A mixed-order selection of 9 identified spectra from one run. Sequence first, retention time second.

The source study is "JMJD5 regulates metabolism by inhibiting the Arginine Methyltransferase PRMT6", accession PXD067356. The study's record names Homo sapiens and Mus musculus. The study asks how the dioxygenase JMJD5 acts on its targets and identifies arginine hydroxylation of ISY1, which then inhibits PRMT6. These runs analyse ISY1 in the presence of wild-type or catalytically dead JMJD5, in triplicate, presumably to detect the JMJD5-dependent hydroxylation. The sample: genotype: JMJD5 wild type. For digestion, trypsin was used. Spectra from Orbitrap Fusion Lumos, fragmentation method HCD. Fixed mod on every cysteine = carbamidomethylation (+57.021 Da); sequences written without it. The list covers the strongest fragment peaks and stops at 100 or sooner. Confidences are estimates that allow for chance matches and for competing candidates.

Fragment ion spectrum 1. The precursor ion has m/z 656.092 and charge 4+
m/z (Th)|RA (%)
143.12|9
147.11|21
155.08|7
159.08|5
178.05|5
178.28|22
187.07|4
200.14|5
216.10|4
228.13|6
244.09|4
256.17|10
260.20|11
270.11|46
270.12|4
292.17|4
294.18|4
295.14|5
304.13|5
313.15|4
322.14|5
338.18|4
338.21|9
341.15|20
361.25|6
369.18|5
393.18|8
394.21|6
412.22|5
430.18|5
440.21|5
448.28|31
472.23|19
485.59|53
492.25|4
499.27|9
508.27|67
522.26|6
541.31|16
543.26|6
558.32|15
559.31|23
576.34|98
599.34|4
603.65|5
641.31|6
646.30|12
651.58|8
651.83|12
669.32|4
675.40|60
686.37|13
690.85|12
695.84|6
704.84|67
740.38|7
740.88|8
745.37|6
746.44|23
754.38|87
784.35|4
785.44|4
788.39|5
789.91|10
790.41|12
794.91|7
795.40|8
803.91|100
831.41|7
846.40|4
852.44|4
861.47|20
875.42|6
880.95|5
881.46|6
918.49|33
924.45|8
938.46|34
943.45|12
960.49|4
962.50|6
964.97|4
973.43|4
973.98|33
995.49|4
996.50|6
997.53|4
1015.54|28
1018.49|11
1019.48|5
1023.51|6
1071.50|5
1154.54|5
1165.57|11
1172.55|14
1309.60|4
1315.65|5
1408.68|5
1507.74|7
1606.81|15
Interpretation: KYTEFDSTVTHVVVPGDAVQSTLK (prob. 99%)
Annotation: y1 = 147.11, y2 = 260.20, y3 = 361.25, y4 = 448.28, y5 = 576.34, y6 = 675.40, y6++ = 338.21, y7 = 746.44, y8 = 861.47, y9 = 918.49, y10 = 1015.54, y10++ = 508.27, b2 = 292.17, b4 = 522.26, b5 = 669.32, b6 = 784.35, b9 = 1071.50, b10 = 1172.55, b11 = 1309.60, b12 = 1408.68, b12++ = 704.84, b13 = 1507.74, b13++ = 754.38, b14 = 1606.81, b14++ = 803.91, b15++ = 852.44, b16++ = 880.95, b17++ = 938.46, b18++ = 973.98, b19++ = 1023.51, y5-H2O = 558.32, y5-NH3 = 559.31, y10-H2O = 997.53, y10-H2O++ = 499.27, b10-H2O = 1154.54, b11-H2O++ = 646.30, b12-H2O++ = 695.84, b13-H2O++ = 745.37, b14-H2O++ = 794.91, b14-NH3++ = 795.40, b18-H2O++ = 964.97, prec-NH3++++ = 651.83, internal-PG = 155.08, internal-DA-CO = 159.08, internal-DA = 187.07, internal-VQ-CO = 200.14, internal-QS = 216.10, internal-VQ = 228.13, internal-GDA = 244.09, internal-PGD = 270.11, internal-VTH = 338.18, internal-PGDA = 341.15, internal-VPGD = 369.18, internal-PGDAV = 440.21
RT: 39.0 min

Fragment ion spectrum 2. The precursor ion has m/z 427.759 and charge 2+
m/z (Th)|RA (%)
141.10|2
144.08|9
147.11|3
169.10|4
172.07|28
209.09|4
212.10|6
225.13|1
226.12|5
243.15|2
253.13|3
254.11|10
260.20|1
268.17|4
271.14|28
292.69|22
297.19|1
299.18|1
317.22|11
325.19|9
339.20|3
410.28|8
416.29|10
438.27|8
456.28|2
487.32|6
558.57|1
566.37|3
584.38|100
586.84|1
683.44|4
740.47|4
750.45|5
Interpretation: NGVPAVGLK (prob. 99%)
Annotation: y1 = 147.11, y2 = 260.20, y3 = 317.22, y4 = 416.29, y5 = 487.32, y6 = 584.38, y6++ = 292.69, y7 = 683.44, y8 = 740.47, b2 = 172.07, b3 = 271.14, b3-H2O = 253.13, b3-NH3 = 254.11, a2 = 144.08, a3 = 243.15, internal-PA-CO = 141.10, internal-PA = 169.10, internal-VPA = 268.17, internal-GVPA = 325.19, internal-PAVGL = 438.27
RT: 27.6 min

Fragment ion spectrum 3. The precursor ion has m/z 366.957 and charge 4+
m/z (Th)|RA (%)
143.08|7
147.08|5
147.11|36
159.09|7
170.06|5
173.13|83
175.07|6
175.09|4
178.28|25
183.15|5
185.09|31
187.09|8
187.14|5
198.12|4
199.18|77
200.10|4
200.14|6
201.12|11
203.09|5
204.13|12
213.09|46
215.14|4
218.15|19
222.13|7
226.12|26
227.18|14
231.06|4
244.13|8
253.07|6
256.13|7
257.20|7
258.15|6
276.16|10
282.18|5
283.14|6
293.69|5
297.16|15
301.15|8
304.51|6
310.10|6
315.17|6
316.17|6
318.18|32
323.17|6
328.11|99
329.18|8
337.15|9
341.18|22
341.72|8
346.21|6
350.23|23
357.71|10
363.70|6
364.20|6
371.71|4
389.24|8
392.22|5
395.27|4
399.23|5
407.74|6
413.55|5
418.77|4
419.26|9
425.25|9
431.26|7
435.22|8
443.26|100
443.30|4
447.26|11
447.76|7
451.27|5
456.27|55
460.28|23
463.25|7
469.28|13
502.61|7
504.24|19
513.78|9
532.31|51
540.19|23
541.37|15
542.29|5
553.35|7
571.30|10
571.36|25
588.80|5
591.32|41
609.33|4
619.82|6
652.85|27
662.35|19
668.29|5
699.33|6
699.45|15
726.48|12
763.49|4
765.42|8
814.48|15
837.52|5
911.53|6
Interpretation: ILPDDPDKKPQAK (prob. 99%)
Annotation: y1 = 147.11, y2 = 218.15, y3 = 346.21, y4 = 443.26, y4++ = 222.13, y5 = 571.36, y6 = 699.45, y6++ = 350.23, y7 = 814.48, y7++ = 407.74, y8 = 911.53, y8++ = 456.27, y8+++ = 304.51, y9++ = 513.78, y10++ = 571.30, y11++ = 619.82, y11+++ = 413.55, b2 = 227.18, y2-H2O = 200.14, y2-NH3 = 201.12, y3-NH3 = 329.18, y4-H2O = 425.25, y6-NH3++ = 341.72, y7-NH3++ = 399.23, y8-H2O++ = 447.26, y8-NH3++ = 447.76, a2 = 199.18, internal-PQA = 297.16, internal-PDD = 328.11, internal-PDK = 341.18, internal-PDKK = 469.28, internal-PDDPD = 540.19, internal-PDDPDK = 668.29
RT: 19.8 min

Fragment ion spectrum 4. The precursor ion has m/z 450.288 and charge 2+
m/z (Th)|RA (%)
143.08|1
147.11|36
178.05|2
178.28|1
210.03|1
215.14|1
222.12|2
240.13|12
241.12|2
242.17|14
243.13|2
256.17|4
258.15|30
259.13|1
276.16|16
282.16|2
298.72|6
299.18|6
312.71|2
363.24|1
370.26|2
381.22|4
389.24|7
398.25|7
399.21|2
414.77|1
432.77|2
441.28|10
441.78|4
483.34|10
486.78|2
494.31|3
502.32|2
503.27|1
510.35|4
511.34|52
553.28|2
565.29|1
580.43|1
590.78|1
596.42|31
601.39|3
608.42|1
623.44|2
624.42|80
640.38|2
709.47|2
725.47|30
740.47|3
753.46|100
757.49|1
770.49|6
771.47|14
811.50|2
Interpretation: AARVIIEK (prob. 99%)
Annotation: y1 = 147.11, y2 = 276.16, y3 = 389.24, y4 = 502.32, y5 = 601.39, y6 = 757.49, y7++ = 414.77, b2 = 143.08, b3 = 299.18, b4 = 398.25, b5 = 511.34, b5++ = 256.17, b6 = 624.42, b6++ = 312.71, b7 = 753.46, y2-H2O = 258.15, y2-NH3 = 259.13, y6-NH3 = 740.47, y7-NH3 = 811.50, b3-NH3 = 282.16, b4-NH3 = 381.22, b5-NH3 = 494.31, a4 = 370.26, a5 = 483.34, a6 = 596.42, a7 = 725.47, prec-H2O++ = 441.28, prec-NH3++ = 441.78, internal-IE-CO = 215.14, internal-IE = 243.13
RT: 19.1 min

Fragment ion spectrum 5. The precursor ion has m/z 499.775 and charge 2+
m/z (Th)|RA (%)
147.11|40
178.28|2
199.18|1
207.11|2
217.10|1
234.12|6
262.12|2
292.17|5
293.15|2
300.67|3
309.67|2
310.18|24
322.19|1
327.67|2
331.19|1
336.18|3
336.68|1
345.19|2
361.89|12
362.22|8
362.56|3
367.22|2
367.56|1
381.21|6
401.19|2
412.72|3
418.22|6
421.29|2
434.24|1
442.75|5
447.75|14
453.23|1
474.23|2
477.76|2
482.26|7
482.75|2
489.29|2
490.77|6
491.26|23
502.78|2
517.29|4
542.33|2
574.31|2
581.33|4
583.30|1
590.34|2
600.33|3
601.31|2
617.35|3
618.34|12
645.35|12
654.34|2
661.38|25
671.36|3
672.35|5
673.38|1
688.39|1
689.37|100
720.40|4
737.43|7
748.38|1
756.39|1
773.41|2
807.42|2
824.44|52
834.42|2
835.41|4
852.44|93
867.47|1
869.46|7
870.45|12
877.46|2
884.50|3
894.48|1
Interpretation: NFRVTAYK (prob. 99%)
Annotation: y1 = 147.11, y2 = 310.18, y3 = 381.21, y4 = 482.26, y5 = 581.33, y6 = 737.43, y7 = 884.50, y7++ = 442.75, b2 = 262.12, b3 = 418.22, b4 = 517.29, b5 = 618.34, b5++ = 309.67, b6 = 689.37, b6++ = 345.19, b7 = 852.44, y2-H2O = 292.17, y2-NH3 = 293.15, y6-NH3 = 720.40, y7-NH3 = 867.47, y7-NH3++ = 434.24, b3-NH3 = 401.19, b5-H2O = 600.33, b5-NH3 = 601.31, b5-H2O++ = 300.67, b6-H2O = 671.36, b6-NH3 = 672.35, b6-H2O++ = 336.18, b6-NH3++ = 336.68, b7-H2O = 834.42, b7-NH3 = 835.41, a2 = 234.12, a4 = 489.29, a5 = 590.34, a6 = 661.38, a7 = 824.44, prec-H2O++ = 490.77, prec-NH3++ = 491.26
RT: 23.2 min

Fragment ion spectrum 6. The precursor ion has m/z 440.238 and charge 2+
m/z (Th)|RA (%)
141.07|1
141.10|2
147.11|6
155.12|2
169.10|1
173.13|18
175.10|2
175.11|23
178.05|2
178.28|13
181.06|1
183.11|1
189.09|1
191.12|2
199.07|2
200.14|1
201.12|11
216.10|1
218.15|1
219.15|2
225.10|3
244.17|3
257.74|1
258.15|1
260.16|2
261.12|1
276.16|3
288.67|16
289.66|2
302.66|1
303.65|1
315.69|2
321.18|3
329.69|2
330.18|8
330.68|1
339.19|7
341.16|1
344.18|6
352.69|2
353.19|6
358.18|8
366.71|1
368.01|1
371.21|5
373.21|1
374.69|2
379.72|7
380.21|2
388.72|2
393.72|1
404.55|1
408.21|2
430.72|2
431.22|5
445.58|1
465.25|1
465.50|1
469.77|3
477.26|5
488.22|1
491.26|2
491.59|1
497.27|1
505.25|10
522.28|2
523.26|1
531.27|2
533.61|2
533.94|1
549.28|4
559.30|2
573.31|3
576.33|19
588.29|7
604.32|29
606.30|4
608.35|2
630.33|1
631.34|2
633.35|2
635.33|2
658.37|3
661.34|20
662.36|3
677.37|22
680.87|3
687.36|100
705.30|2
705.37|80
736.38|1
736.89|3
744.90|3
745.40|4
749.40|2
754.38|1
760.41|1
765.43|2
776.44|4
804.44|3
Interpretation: GGSRFVTVG (prob. 99%)
Annotation: y2 = 175.11, y3 = 276.16, y7 = 765.43, b4 = 358.18, b5 = 505.25, b6 = 604.32, b6++ = 302.66, b7 = 705.37, b7++ = 353.19, b8 = 804.44, y3-H2O = 258.15, b4-NH3 = 341.16, b5-NH3 = 488.22, b7-H2O = 687.36, b7-H2O++ = 344.18, b8-H2O++ = 393.72, a5 = 477.26, a6 = 576.33, a7 = 677.37, a8 = 776.44, internal-VT-CO = 173.13, internal-VT-H2O = 183.11, internal-VT = 201.12
RT: 25.4 min

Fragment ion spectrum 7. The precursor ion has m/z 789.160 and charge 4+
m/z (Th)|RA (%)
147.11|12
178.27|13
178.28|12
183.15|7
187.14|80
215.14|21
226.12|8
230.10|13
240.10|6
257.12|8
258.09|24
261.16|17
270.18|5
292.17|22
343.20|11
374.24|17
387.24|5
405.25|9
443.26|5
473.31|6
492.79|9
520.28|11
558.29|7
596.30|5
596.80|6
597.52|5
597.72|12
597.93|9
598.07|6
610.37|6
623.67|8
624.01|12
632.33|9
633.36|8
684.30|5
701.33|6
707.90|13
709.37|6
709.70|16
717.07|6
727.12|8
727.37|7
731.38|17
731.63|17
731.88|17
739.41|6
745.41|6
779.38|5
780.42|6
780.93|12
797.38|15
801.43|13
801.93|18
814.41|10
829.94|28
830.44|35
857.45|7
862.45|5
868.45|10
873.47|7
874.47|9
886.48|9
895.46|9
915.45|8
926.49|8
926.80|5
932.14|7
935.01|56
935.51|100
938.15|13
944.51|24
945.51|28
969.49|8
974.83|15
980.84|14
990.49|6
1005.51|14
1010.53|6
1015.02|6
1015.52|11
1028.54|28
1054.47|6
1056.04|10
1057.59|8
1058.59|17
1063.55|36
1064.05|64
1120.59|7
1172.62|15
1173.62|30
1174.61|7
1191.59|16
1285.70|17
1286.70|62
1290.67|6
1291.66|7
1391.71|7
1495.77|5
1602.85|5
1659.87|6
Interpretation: TIQQDSNKLPCPLGPLTVWHEEHVLNK (prob. 99%)
Annotation: y1 = 147.11, y2 = 261.16, y3 = 374.24, y4 = 473.31, y5 = 610.37, y6 = 739.41, y7 = 868.45, y8 = 1005.51, y9 = 1191.59, y9++ = 596.30, y10 = 1290.67, y11 = 1391.71, y13++ = 801.43, y14++ = 829.94, y15++ = 886.48, y16++ = 935.01, y16+++ = 623.67, y17++ = 1015.02, y18++ = 1063.55, y18+++ = 709.37, b2 = 215.14, b3 = 343.20, b8 = 915.45, b9 = 1028.54, b13 = 1495.77, y16-NH3++ = 926.49, b9-H2O = 1010.53, a2 = 187.14, internal-SNKL = 443.26, y9++ isotope = 596.80, y16+++ isotope = 624.01, y13++ isotope = 801.93, y14++ isotope = 830.44, y16++ isotope = 935.51, y17++ isotope = 1015.52, y18++ isotope = 1064.05, y10 isotope = 1291.66
RT: 42.1 min

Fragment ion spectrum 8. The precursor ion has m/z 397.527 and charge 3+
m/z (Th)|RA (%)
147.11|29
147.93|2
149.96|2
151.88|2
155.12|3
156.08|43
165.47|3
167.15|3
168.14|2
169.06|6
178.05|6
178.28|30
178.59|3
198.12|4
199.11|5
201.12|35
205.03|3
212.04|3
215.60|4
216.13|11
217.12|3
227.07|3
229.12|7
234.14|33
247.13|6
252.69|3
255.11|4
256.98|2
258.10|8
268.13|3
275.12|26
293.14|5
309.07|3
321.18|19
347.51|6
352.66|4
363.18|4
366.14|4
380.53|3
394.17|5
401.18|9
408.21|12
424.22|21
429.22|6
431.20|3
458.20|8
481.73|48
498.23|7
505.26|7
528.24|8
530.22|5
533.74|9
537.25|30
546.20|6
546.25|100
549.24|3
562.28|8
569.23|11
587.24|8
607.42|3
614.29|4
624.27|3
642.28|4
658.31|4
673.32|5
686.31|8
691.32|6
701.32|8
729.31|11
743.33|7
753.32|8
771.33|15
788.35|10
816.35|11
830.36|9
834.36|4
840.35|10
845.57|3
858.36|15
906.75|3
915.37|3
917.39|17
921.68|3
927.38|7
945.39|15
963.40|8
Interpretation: VEDREGPSSSK (prob. 99%)
Annotation: y1 = 147.11, y2 = 234.14, y3 = 321.18, y4 = 408.21, y5 = 505.26, y6 = 562.28, y7 = 691.32, y8++ = 424.22, y9++ = 481.73, y10++ = 546.25, b2 = 229.12, b6 = 686.31, y2-H2O = 216.13, y2-NH3 = 217.12, y7-H2O = 673.32, y10-H2O++ = 537.25, a2 = 201.12, a6 = 658.31, internal-EDR = 401.18, internal-DREG = 458.20, internal-EDRE = 530.22
RT: 4.9 min

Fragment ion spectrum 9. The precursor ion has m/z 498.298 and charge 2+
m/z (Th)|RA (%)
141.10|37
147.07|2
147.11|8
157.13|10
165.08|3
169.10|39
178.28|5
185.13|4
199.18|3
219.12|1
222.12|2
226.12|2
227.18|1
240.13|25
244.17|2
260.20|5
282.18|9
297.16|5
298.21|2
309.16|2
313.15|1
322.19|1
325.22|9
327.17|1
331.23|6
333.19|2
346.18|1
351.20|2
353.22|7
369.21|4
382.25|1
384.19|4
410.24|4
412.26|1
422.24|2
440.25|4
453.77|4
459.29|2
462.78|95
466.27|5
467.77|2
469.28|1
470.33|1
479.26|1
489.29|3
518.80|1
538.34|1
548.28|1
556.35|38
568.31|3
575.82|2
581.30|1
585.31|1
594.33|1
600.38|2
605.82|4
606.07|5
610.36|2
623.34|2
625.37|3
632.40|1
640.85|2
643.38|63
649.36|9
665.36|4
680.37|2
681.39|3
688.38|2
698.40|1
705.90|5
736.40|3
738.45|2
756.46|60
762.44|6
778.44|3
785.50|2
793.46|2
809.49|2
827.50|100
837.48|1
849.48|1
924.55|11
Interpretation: APALSPQALK (prob. 99%)
Annotation: y1 = 147.11, y2 = 260.20, y3 = 331.23, y4 = 459.29, y5 = 556.35, y6 = 643.38, y6++ = 322.19, y7 = 756.46, y8 = 827.50, y9 = 924.55, y9++ = 462.78, b2 = 169.10, b3 = 240.13, b4 = 353.22, b5 = 440.25, b7 = 665.36, b8 = 736.40, b9 = 849.48, y6-H2O = 625.37, y7-H2O = 738.45, y8-H2O = 809.49, y9-H2O++ = 453.77, b3-H2O = 222.12, b5-H2O = 422.24, a2 = 141.10, a4 = 325.22, a5 = 412.26, prec-H2O++ = 489.29, internal-AL-CO = 157.13, internal-AL = 185.13, internal-PQ = 226.12, internal-PAL = 282.18, internal-PQA = 297.16, internal-SPQ = 313.15, internal-PALS = 369.21, internal-SPQA = 384.19, internal-PQAL = 410.24, internal-PALSPQ = 594.33
RT: 28.9 min